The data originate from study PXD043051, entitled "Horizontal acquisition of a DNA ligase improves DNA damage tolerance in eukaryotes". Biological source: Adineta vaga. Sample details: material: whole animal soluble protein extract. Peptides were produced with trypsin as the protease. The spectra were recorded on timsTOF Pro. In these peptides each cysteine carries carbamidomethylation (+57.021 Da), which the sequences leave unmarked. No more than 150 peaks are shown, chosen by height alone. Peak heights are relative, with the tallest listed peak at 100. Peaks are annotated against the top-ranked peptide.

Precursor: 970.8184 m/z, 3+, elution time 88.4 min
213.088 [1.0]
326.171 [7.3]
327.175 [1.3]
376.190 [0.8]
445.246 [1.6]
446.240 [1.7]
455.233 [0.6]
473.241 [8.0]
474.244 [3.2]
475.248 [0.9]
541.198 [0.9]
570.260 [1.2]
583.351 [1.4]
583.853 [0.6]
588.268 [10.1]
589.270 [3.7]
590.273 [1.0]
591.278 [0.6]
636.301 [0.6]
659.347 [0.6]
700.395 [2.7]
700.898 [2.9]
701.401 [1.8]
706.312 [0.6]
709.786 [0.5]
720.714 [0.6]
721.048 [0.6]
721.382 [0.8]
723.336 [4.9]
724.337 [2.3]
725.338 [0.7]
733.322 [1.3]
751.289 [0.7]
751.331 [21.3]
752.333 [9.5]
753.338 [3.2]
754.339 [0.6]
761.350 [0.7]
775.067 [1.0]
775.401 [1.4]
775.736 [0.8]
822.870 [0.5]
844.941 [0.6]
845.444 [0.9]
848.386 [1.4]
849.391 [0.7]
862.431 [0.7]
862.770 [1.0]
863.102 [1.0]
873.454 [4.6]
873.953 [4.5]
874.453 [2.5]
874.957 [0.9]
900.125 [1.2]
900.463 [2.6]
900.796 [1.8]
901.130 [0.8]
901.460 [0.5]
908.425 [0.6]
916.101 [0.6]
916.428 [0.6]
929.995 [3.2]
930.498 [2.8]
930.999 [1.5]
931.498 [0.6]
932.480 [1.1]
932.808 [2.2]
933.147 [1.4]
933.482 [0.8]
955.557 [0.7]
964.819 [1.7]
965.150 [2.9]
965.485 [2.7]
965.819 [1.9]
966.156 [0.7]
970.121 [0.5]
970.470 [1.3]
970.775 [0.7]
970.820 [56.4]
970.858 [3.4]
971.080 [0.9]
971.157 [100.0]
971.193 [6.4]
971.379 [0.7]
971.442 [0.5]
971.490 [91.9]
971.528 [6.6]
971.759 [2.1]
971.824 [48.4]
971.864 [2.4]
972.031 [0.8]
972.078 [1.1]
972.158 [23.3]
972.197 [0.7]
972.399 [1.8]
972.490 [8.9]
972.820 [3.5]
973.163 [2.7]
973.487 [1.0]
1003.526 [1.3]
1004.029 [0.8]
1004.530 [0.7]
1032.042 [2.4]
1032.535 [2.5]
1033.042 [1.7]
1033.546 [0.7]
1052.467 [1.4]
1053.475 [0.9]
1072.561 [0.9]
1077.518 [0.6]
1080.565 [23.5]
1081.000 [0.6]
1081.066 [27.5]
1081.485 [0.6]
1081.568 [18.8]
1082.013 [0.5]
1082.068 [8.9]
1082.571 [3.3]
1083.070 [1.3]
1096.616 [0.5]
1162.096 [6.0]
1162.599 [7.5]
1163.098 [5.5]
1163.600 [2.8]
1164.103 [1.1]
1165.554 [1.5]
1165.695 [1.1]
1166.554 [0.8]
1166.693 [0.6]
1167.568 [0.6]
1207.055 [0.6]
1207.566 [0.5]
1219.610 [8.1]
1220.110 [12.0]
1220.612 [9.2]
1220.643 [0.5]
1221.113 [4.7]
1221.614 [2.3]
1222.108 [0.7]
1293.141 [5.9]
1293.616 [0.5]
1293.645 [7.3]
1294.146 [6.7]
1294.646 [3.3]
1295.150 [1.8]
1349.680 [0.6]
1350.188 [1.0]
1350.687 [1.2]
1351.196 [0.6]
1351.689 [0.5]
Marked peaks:
  446.240 y5
  873.454 y17++
  929.995 y18++ +I
  1003.526 y19++ +F
  1032.042 y20++ +G
  1080.565 y21++ +P
  1162.096 y22++ +Y
  1219.610 y23++ +D
  1293.141 y24++ +F
  862.431 y24+++
  1349.680 y25++ +L
  900.125 y25+++
  932.480 y26+++ +P
  213.088 b2 +DP
  326.171 b3 +L
  473.241 b4 +F
  588.268 b5 +D
  751.331 b6 +Y
  848.386 b7 +P
  1052.467 b9 +GF
  1165.554 b10 +I
  455.233 b4-H2O
  570.260 b5-H2O
  733.322 b6-H2O
  445.246 a4
  723.336 a6
  964.819 parent-H2O+++
  970.820 parent+++
  636.301 int PLFDY
  327.175 b3 M+1
  474.244 b4 M+1
  475.248 b4 M+2
  589.270 b5 M+1
  590.273 b5 M+2
  591.278 b5 M+3
  724.337 a6 M+1
  725.338 a6 M+2
  752.333 b6 M+1
  753.338 b6 M+2
  754.339 b6 M+3
  849.391 b7 M+1
  862.770 y24+++ M+1
  863.102 y24+++ M+2
  873.953 y17++ M+1
  874.453 y17++ M+2
  874.957 y17++ M+3
  900.463 y25+++ M+1
  900.796 y25+++ M+2
  901.130 y25+++ M+3
  930.498 y18++ M+1
  930.999 y18++ M+2
  931.498 y18++ M+3
  932.808 y26+++ M+1
  933.147 y26+++ M+2
  933.482 y26+++ M+3
  965.150 parent-H2O+++ M+1
  965.485 parent-H2O+++ M+2
  965.819 parent-H2O+++ M+3
  971.157 parent+++ M+1
  1004.029 y19++ M+1
  1004.530 y19++ M+2
  1032.535 y20++ M+1
  1033.042 y20++ M+2
  1033.546 y20++ M+3
  1053.475 b9 M+1
  1081.066 y21++ M+1
  1081.568 y21++ M+2
  1082.068 y21++ M+3
  1162.599 y22++ M+1
  1163.098 y22++ M+2
  1163.600 y22++ M+3
  1166.554 b10 M+1
  1220.110 y23++ M+1
  1220.612 y23++ M+2
  1221.113 y23++ M+3
  1293.645 y24++ M+1
  1294.146 y24++ M+2
  1294.646 y24++ M+3
  1350.188 y25++ M+1
  1350.687 y25++ M+2
  1351.196 y25++ M+3
Assignment: DPLFDYPGFIASADFRPTIIDIGGGQK
Match confidence: 90%
Not ruled out: none close
Modifications: none; Formula: C135H200N32O40; Theoretical neutral mass: 2909.4600 Da; Precursor mass error: -9.1 ppm; Intensity explained: 65%; Order not fixed by the main ion series: A11-I22, G23-K27